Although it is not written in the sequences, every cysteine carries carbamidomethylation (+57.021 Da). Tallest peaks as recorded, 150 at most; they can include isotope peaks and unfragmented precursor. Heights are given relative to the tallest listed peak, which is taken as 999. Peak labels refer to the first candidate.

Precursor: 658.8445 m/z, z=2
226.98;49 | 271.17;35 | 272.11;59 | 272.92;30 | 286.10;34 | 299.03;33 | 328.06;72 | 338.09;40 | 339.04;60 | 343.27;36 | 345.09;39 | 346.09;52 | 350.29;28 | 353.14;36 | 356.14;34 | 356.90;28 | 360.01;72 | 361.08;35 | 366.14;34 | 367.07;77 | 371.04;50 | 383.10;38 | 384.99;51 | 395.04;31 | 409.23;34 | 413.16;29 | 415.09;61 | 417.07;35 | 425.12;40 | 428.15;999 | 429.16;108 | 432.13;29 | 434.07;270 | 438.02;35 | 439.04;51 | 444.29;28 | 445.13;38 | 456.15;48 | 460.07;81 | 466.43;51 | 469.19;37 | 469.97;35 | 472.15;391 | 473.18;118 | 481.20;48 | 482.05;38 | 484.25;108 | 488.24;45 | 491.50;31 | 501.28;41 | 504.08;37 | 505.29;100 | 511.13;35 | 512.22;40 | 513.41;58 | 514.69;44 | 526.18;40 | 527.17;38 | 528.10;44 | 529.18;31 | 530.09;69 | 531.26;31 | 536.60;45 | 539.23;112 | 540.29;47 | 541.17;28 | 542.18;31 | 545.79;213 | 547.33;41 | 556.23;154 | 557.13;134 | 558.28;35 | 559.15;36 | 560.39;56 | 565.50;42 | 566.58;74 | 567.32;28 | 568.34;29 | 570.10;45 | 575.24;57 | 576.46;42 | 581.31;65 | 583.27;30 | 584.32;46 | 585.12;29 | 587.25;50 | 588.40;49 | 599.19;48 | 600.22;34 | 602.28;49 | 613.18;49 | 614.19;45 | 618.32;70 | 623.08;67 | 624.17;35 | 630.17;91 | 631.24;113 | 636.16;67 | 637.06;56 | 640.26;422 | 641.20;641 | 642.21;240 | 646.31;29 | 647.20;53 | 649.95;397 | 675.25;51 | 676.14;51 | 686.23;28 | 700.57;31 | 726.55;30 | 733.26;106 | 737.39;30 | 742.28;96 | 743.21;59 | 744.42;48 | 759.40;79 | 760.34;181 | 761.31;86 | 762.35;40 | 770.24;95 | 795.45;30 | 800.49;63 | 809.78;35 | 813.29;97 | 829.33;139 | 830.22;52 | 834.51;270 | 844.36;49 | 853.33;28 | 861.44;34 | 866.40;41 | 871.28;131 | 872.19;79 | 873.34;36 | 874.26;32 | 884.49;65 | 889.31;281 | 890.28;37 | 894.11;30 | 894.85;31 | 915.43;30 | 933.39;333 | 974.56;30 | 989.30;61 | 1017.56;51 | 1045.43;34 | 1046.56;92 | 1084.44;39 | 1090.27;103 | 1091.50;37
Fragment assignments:
- 428.15: y4
- 556.23: y5 +Q
- 742.28: y6 +W
- 829.33: y7 +S
- 1090.27: y9 +TC
- 545.79: y9^2
- 226.98: b2 +LL
- 328.06: b3 +T
- 488.24: b4 +C
- 575.24: b5 +S
- 761.31: b6 +W
- 889.31: b7 +Q
- 539.23: y5-17
- 871.28: b7-18
- 460.07: a4
- 733.26: a6
- 649.95: precursor-18^2
- 429.16: y4 isotope
- 540.29: y5-17 isotope
- 762.35: b6 isotope
- 830.22: y7 isotope
- 872.19: b7-18 isotope
- 890.28: b7 isotope
First choice: LLTCSWQPGVR
Probability: 0.99
Modified residues: only the fixed ones
Molecular formula: C58H93N17O16S
Theoretical neutral mass: 1315.6707 Da
Mass error: +2.9 ppm
Share of listed intensity explained: 29%
From protein: Esterase YjfP (yjfP, P39298)
Protein positions: 220-230
Protein's organism: Escherichia coli
Measured neutral mass: 1315.674 Da
Order taken from the database: P8-R11

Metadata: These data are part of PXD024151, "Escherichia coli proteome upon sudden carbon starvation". Source species: Escherichia coli. The study compares the proteome of Escherichia coli in exponential growth in LB with cells that were suddenly shifted to carbon-free M9 salts for 4 hours. Each condition has two biological replicates, analysed label-free. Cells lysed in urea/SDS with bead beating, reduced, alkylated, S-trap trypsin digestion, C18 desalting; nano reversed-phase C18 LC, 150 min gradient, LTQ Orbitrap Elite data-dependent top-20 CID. Sample details: material: cells. The digest was prepared with trypsin. Instrument used: LTQ Orbitrap Elite. Fragmentation used: CID. Fragment m/z values are accurate only to about 0.5.